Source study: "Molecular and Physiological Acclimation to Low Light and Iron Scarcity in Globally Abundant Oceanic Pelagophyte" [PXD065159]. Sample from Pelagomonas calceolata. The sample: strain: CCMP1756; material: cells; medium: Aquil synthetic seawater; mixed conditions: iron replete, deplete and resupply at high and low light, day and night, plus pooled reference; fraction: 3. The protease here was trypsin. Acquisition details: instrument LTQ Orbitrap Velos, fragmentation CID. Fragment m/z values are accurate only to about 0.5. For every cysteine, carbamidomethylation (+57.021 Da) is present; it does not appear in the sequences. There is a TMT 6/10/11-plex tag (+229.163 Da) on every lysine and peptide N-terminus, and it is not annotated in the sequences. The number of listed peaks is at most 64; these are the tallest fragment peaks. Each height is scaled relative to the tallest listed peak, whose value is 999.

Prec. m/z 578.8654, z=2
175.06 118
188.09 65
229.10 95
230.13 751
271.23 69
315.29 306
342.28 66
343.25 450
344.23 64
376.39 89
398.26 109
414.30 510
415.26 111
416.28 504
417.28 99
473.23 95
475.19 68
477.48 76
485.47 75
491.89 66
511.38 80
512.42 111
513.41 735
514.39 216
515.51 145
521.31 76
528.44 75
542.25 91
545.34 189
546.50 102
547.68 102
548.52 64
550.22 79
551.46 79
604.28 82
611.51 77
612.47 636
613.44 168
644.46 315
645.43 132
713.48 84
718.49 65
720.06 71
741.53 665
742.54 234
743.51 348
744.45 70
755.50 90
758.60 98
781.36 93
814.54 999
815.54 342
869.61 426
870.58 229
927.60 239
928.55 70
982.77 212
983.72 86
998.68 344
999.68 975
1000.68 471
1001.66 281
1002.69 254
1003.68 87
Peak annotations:
  175.06 y1
  271.23 y2-NH3
  315.29 a1
  343.25 b1
  398.26 y3-H2O
  414.30 b2
  415.26 b2 isotope
  416.28 y3
  417.28 y3 isotope
  485.47 a3
  513.41 b3
  514.39 b3 isotope
  528.44 y4-NH3
  545.34 y4
  612.47 b4
  613.44 b4 isotope
  644.46 y5
  645.43 y5 isotope
  713.48 a5
  741.53 b5
  742.54 b5 isotope
  743.51 y6
  744.45 y6 isotope
  814.54 y7
  815.54 y7 isotope
  869.61 b6
  870.58 b6 isotope
  982.77 b7
  983.72 b7 isotope
Peptide call: IAVVEQLR
Conf.: very strong
Other contenders: -
Formula: C49[13C]4H94N13[15N]O14
Calculated mass: 1155.7178 Da
Precursor mass error: -1.4 ppm
Intensity explained: 60%
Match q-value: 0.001
Protein match: Myosin motor domain-containing protein (PECAL_4P17010, A0A8J2WZ95)
Precursor neutral mass: 1155.716 Da
Order not shown by the fragments: none